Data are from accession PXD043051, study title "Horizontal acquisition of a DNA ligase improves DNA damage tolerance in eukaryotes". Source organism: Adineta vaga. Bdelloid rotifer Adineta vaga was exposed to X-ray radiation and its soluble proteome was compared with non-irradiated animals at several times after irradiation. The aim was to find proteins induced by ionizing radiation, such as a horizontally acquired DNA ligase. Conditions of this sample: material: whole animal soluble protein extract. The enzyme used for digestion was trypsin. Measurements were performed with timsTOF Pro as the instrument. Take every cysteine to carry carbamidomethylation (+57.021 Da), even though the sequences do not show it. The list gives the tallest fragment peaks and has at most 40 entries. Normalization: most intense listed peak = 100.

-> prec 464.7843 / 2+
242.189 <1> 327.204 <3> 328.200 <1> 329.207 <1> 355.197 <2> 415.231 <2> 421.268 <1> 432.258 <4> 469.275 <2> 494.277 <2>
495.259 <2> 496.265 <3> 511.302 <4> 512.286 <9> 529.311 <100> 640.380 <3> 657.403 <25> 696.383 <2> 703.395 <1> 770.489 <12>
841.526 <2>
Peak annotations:
ion	m/z
y5	529.311
y6	657.403
y7	770.489
y5-NH3	512.286
y5-H2O	511.302
y4	432.258
y6-NH3	640.380
y4-NH3	415.231
internal PSGI	355.197
y8	841.526
y8^2	421.268
y6^2	329.207
internal LK	242.189
y3-NH3	328.200
Proposed peptides:
  SALKPSGIR	99%
Molecular formula: C40H73N13O12
Theoretical neutral mass: 927.5502 Da
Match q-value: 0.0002